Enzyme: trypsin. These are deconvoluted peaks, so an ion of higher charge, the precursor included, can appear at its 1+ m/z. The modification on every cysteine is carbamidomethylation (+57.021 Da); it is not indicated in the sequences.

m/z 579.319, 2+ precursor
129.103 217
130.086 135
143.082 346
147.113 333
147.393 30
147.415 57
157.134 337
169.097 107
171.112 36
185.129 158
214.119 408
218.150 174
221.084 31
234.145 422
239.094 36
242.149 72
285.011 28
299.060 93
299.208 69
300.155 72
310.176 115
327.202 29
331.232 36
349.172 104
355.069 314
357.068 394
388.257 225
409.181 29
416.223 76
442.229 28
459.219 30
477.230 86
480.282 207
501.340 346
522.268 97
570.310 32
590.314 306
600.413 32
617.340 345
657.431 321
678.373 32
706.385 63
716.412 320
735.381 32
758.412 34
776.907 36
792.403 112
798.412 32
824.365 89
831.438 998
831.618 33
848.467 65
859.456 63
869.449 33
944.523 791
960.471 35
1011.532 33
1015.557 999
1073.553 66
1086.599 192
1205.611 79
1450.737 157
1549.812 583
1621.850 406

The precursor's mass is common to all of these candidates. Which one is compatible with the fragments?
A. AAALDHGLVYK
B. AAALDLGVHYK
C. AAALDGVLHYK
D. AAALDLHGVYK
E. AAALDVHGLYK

Option E, AAALDVHGLYK.

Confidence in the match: high, 99%
Ion assignments: y9 at 1015.557; y7 at 831.438; y8 at 944.523; b3 at 214.119; b2 at 143.082; y5 at 617.340; internal AL-CO at 157.134; y1 at 147.113; y6 at 716.412; y1-H2O at 129.103; y4 at 480.282; y10 at 1086.599; internal AL at 185.129; y1-NH3 at 130.086; y2 at 310.176; y7++ at 416.223; internal ALD at 300.155; a4 at 299.208; b9 at 848.467; internal GL at 171.112; b10 at 1011.532; parent-H2O++ at 570.310; b8 at 735.381; internal DVHG at 409.181; b4 at 327.202; b5 at 442.229